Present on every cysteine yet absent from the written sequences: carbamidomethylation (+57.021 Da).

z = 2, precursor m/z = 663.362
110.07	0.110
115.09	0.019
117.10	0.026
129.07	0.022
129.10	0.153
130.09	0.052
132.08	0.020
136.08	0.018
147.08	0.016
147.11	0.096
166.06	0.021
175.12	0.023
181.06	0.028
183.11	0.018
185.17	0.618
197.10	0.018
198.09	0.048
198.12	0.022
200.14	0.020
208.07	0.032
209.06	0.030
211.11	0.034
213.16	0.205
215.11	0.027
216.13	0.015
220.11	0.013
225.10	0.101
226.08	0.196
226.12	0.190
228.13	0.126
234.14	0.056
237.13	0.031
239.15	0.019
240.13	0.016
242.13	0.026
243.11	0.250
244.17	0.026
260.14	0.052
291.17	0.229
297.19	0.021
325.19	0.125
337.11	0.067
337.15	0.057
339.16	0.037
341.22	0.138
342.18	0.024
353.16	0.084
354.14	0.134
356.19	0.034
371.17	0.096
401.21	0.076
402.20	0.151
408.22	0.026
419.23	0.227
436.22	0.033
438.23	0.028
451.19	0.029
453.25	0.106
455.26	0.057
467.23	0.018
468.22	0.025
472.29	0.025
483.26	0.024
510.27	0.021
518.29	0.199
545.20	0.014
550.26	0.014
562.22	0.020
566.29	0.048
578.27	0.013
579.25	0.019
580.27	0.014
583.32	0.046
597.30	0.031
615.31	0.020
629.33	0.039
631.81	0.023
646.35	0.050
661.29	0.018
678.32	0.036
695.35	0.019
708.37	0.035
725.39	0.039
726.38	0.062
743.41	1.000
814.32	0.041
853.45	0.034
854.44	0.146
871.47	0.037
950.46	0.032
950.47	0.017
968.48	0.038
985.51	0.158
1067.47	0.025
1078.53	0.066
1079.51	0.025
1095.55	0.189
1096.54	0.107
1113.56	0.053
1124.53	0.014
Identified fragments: {"147.11": "y1", "234.14": "y2", "291.17": "y3", "419.23": "y4", "518.29": "y5", "646.35": "y6", "743.41": "y7", "871.47": "y8", "985.51": "y9", "1113.56": "y10", "213.16": "b2", "341.22": "b3", "455.26": "b4", "583.32": "b5", "129.10": "y1-H2O", "130.09": "y1-NH3", "216.13": "y2-H2O", "401.21": "y4-H2O", "402.20": "y4-NH3", "629.33": "y6-NH3", "725.39": "y7-H2O", "726.38": "y7-NH3", "853.45": "y8-H2O", "854.44": "y8-NH3", "968.48": "y9-NH3", "1095.55": "y10-H2O", "1096.54": "y10-NH3", "438.23": "b4-NH3", "566.29": "b5-NH3", "185.17": "a2", "198.12": "int QP-CO", "200.14": "int VQ-CO", "215.11": "int QN-CO", "226.12": "int QP", "228.13": "int VQ", "243.11": "int QN", "325.19": "int PQV", "342.18": "int VQN", "356.19": "int QVQ", "371.17": "int QNQ", "453.25": "int QPQV", "468.22": "int QNQP", "510.27": "int PQVQG", "597.30": "int PQVQGS"}
Suggested sequence: LVQNQPQVQGSK
Est. probability: 99%
Alternatives: none
Elemental formula: C56H96N18O19
Matched intensity: 73%
Backbone bonds with an ion: 10 of 11
Source protein: SFRICE_002455 (SFRICE_002455, A0A2H1WBM0)
Position in protein: 115-126
Species: Spodoptera frugiperda
Neutral mass: 1324.709 Da

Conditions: The study covers Spodoptera frugiperda and Trichoplusia ni. Sample conditions: strain: Sf21; material: cells; extract: tryptic peptides, high pH reversed-phase prefractionated; method: MaxQuant Andromeda peak list, HCD FTMS. Peptides were generated by digestion with trypsin. Fragment m/z values are singly charged equivalents where a charge could be assigned, and as recorded otherwise.